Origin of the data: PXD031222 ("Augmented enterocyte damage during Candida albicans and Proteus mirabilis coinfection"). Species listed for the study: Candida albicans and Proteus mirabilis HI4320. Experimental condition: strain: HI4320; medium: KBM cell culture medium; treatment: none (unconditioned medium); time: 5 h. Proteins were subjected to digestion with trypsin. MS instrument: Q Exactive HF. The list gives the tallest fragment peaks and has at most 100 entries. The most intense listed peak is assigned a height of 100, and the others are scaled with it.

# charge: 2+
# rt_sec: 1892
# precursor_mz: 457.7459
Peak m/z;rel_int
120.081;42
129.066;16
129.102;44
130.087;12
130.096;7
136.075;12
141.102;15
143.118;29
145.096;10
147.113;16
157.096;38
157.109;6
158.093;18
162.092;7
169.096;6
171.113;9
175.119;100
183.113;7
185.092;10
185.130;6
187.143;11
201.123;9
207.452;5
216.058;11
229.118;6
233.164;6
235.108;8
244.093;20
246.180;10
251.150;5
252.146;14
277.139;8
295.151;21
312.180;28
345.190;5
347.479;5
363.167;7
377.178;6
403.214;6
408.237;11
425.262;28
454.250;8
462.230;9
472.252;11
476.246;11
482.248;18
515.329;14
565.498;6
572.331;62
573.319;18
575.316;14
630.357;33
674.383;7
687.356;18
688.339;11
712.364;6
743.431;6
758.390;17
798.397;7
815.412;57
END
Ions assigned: 175.119 is y1 +R, 312.180 is y2 +H, 425.262 is y3 +L, 572.331 is y4 +F, 687.356 is y5 +D, 758.390 is y6 +A, 815.412 is y7 +G, 157.096 is b2 +VG, 157.109 is y1-18, 158.093 is y1-17, 295.151 is y2-17, 408.237 is y3-17, 798.397 is y7-17, 129.102 is a2, 129.066 is internal GA, 244.093 is internal GAD, 251.150 is internal LH, 120.081 is immonium F
Top candidate: VGADFLHR, 99%
Chemical formula: C41H63N13O11
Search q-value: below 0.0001
Precursor neutral mass: 913.477 Da
Probably co-isolated: RTSHITVVVSDR, charge 3, m/z 457.26; its peaks: 345.190 is b3, 377.178 is y3, 476.246 is y4, 482.248 is b4, 575.316 is y5, 674.383 is y6